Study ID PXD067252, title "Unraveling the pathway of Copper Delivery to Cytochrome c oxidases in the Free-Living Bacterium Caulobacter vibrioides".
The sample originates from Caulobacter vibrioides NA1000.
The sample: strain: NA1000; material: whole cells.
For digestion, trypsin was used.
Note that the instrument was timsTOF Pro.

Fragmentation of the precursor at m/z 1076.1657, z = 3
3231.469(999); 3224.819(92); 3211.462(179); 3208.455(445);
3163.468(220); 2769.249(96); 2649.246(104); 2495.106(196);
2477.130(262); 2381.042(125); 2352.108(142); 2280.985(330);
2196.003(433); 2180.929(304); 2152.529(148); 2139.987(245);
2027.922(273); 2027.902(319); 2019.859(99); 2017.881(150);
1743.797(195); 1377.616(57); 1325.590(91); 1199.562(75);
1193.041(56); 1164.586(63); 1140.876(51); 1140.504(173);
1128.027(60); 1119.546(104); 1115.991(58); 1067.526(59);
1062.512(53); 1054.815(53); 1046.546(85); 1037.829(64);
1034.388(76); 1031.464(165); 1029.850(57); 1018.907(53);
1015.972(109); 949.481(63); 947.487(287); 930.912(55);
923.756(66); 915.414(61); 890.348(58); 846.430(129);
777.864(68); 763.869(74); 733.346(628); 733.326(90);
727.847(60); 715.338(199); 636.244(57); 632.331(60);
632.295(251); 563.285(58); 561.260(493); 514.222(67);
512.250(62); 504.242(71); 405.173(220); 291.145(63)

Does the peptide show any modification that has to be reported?
Yes, the peptide bears carbamidomethylation on C8, oxidation on M16 and carbamidomethylation on C20.

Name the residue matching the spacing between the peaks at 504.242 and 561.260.
The residue mass of glycine (G) is 57.021, which matches the gap of 57.018.

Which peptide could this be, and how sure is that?
1. VTAADAWC(cam)RPAPTGAM(ox)AGGC(cam)YVTLTAGVDDR | secure, 99%

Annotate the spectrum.
733.346,y7
561.260,y5
2196.003,y22
2180.929,b21
947.487,y9
2027.922,y20
632.295,y6
405.173,y3
715.338,b7
2495.106,y24-NH3
1743.797,b17
1140.504,b22²⁺
1031.464,b9
2017.881,b20
2352.108,y23
846.430,y8
2381.042,b23
2769.249,y26
1046.546,y10
1199.562,b11
504.242,y4
777.864,y15²⁺
915.414,y18²⁺
727.847,b14²⁺